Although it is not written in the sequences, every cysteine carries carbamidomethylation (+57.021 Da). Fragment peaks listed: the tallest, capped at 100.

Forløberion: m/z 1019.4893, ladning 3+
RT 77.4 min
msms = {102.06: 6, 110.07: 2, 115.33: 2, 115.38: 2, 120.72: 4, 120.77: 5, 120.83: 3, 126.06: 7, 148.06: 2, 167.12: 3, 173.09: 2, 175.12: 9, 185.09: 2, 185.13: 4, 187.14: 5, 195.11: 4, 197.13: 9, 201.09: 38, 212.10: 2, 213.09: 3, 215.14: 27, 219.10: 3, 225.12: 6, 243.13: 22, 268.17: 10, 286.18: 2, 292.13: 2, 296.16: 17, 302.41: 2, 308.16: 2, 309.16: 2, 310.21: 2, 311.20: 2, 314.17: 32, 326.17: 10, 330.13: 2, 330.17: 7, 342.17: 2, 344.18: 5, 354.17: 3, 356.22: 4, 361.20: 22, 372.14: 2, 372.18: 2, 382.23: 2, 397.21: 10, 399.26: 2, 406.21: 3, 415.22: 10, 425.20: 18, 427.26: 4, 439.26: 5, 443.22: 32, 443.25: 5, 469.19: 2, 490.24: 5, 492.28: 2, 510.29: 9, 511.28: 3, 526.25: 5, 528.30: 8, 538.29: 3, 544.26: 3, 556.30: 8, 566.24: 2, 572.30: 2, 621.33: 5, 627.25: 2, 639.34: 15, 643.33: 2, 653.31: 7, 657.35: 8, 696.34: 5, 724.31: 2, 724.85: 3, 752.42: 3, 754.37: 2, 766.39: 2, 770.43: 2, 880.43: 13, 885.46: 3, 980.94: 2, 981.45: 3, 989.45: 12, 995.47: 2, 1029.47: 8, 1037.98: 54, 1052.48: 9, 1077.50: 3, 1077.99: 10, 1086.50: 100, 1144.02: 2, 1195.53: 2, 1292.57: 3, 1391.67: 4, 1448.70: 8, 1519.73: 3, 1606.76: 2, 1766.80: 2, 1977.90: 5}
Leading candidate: ELAEITLDPPPNCSAGPK(gg)GDNIYEWR - 99%
Chemical formula: C133H202N36O45S | Mass error: +3.8 ppm | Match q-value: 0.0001 | Order taken from the database: E1-L2, P11-N12, P17-K18
Peak annotations: y1 at 175.12, y2 at 361.20, y3 at 490.24, y4 at 653.31, y5 at 766.39, y6 at 880.43, y7 at 995.47, y8 at 1052.48, y10 at 1391.67, y10(2+) at 696.34, y11 at 1448.70, y11(2+) at 724.85, y12 at 1519.73, y13 at 1606.76, y14 at 1766.80, y16 at 1977.90, y16(2+) at 989.45, y17(2+) at 1037.98, y18(2+) at 1086.50, y19(2+) at 1144.02, b2 at 243.13, b3 at 314.17, b4 at 443.22, b5 at 556.30, b6 at 657.35, b7 at 770.43, b8 at 885.46, y16-NH3(2+) at 980.94, y17-NH3(2+) at 1029.47, y18-H2O(2+) at 1077.50, y18-NH3(2+) at 1077.99, b2-H2O at 225.12, b3-H2O at 296.16, b4-H2O at 425.20, b5-H2O at 538.29, b6-H2O at 639.34, b7-H2O at 752.42, a1 at 102.06, a2 at 215.14, a3 at 286.18, a4 at 415.22, a5 at 528.30, int(PP-CO) at 167.12, int(AE-CO) at 173.09, int(DP-CO) at 185.09, int(LA) at 185.13, int(PP) at 195.11, int(AE) at 201.09, int(PN) at 212.10, int(DP) at 213.09, int(PPN) at 309.16, int(LDP) at 326.17, int(TLD) at 330.17, int(EIT) at 344.18, int(PNC) at 372.14, int(PPPN) at 406.21, int(LAEI) at 427.26, int(ITLD) at 443.25, int(PPNC) at 469.19, int(PPPNC) at 566.24, int(PPNCSA) at 627.25, y16-NH3(2+) 13C at 981.45

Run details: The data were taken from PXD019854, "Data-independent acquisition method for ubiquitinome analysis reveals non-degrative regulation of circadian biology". The sample was taken from Homo sapiens. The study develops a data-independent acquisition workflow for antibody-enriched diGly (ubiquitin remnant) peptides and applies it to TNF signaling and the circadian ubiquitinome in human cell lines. Protein cleavage by trypsin. Data were collected with HCD fragmentation on Q Exactive.